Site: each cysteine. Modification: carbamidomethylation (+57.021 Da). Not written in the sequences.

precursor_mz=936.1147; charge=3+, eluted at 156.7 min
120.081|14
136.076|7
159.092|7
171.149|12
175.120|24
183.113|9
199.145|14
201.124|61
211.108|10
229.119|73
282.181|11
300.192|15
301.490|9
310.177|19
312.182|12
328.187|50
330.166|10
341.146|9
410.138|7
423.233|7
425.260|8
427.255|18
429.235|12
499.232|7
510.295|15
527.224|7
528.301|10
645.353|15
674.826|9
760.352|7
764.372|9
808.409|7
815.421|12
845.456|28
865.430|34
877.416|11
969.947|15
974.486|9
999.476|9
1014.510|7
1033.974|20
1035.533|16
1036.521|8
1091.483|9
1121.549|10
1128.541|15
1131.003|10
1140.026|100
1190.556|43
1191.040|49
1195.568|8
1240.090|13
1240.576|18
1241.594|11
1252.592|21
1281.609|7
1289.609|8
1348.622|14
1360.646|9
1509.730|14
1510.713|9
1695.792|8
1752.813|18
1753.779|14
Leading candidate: EVVVTPN(+0.98)GAWGGEGSLGCGIGYGYLHR
Probability correct: 98%
Chemical formula: C124H184N34O39S; Theoretical neutral mass: 2805.3181 Da; Precursor mass error: +1.5 ppm; Explained intensity: 70%; Cleavages seen: 19 of 26
Fragment matches: y22^2 (1140.03) | b2 (229.12) | a2 (201.12) | b3 (328.19) | y23^2 (1190.56) | y7 (865.43) | y1 (175.12) | y11 (1252.59) | y20^2 (1033.97) | b3-H2O (310.18) | y17 (1752.81) | b4 (427.26) | y9 (1035.53) | b5-H2O (510.30) | y18^2 (969.95) | y5 (645.35) | a3 (300.19) | int(VV) (199.15) | y14 (1509.73) | b18-H2O (1753.78) | y24^2 (1240.09) | int(VV-CO) (171.15) | y2 (312.18) | b5 (528.30) | y22-H2O^2 (1131.00) | b2-H2O (211.11) | y12-NH3^2 (674.83) | y21^2 (1091.48) | int(PN(+0.98)GA) (341.15) | y25^2 (1289.61) | b10-H2O (1036.52) | y10 (1195.57) | y3 (425.26) | y16 (1695.79) | imm. W (159.09) | y6 (808.41) | imm. Y (136.08) | int(PN(+0.98)GAW) (527.22)

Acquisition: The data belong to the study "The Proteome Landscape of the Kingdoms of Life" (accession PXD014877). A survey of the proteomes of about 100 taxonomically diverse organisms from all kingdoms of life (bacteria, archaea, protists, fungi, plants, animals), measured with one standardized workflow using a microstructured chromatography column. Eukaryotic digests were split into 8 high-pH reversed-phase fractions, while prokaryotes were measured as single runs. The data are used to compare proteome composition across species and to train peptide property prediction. Sample details: organism: Gallus gallus; fraction: high-pH fraction 7. Proteins were proteolysed with trypsin. Instrument used: Q Exactive. Fragmentation used: HCD.